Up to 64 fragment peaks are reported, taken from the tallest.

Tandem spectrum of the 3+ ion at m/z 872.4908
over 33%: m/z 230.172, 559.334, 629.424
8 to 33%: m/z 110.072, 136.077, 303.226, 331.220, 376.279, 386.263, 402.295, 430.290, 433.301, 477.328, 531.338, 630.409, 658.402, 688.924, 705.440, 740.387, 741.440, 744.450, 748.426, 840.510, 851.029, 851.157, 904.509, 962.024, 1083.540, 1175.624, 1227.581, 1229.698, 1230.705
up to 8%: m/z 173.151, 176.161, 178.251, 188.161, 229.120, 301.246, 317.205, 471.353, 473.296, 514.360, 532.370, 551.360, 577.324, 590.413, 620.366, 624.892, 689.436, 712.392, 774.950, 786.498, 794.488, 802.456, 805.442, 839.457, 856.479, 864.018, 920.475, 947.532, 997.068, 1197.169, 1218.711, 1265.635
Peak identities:
629.424 → y(4)+
230.172 → intact tag
559.334 → b(3)+
331.220 → b(1)+
433.301 → y(2)+
658.402 → b(4)+
630.409 → a(4)+
136.077 → immonium Y
688.924 → y(9)++
376.279 → y(1)+
851.157 → precursor-CH4SO+++
741.440 → b(5)-CH4SO+
430.290 → b(2)+
744.450 → y(5)+
531.338 → a(3)+
840.510 → b(6)-CH4SO+
1175.624 → b(9)-CH4SO+
303.226 → a(1)+
402.295 → a(2)+
904.509 → b(6)+
532.370 → y(3)+
514.360 → y(3)-H2O+
856.479 → y(12)++
620.366 → internal-FK[TMT6plex]D
473.296 → internal-K[TMT6plex]D
624.892 → y(7)++
805.442 → b(5)+
229.120 → internal-VE
551.360 → y(6)++
774.950 → y(11)++
Possible peptides: {"[TMT6plex]-TVEVM[Oxidation]VYGDGAFK[TMT6plex]DPVGK[TMT6plex]": "99%"}
Mods: a TMT 6/10/11-plex tag on the N-terminus, oxidation on M5, a TMT 6/10/11-plex tag on K13 and a TMT 6/10/11-plex tag on K18 | Elemental formula: C110[13C]12H194N23[15N]3O34S | Calculated mass: 2614.4285 Da | Mass error: +8.4 ppm | Matched intensity: 69% | Backbone bonds with an ion: 15 of 17 | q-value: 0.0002 | Protein match: Coenzyme F420:L-glutamate ligase-like domain-containing protein (Dhaf_4913, B8G0H1) | Residues: 275-292 | Taxon: Desulfitobacterium hafniense | Measured neutral mass: 2614.451 Da | Stretches of unproven order: G8-D9, G10-A11

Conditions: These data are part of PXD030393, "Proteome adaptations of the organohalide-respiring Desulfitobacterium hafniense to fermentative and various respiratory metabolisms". The sample material stems from Desulfitobacterium hafniense DCB-2. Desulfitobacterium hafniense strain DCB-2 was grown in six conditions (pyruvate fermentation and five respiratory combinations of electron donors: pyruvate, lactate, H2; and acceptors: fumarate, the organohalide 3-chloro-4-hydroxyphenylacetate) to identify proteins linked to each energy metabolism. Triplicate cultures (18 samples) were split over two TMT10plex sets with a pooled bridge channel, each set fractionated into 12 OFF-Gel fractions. Recorded for this sample: strain: DCB-2; material: cells; extract: OFF-Gel peptide fraction; fraction: 02. The peptides result from digestion with trypsin. MS2 spectra: HCD, acquired on Orbitrap Fusion Lumos.